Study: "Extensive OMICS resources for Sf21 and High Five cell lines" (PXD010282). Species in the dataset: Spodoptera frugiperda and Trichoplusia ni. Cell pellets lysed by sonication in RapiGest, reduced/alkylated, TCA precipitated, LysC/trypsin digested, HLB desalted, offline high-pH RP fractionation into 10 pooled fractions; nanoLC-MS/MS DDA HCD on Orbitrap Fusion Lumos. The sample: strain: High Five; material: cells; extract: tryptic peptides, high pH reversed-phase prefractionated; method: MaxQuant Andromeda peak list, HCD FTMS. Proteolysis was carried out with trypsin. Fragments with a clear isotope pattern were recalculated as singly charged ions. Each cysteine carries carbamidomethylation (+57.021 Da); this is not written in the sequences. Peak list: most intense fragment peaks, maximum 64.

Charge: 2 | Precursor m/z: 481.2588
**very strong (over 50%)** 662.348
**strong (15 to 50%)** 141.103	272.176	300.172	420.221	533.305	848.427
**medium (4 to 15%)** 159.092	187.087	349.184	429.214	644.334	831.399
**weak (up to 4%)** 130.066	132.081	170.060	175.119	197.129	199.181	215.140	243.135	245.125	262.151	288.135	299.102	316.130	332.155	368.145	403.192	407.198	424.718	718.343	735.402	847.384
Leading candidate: LWELASSR - 99%
Intensity explained: 83%; Cleavages seen: 7 of 7; Precursor neutral mass: 960.503 Da
Explained peaks: 159.092 imm(W); 175.119 y1; 215.140 internal EL-CO; 243.135 internal EL; 245.125 y2-NH3; 262.151 y2; 272.176 a2; 288.135 internal WE-CO; 300.172 b2; 316.130 internal WE; 332.155 y3-NH3; 349.184 y3; 403.192 y4-NH3; 420.221 y4; 424.718 y7 2+; 429.214 b3; 533.305 y5; 644.334 y6-H2O; 662.348 y6; 831.399 y7-NH3; 848.427 y7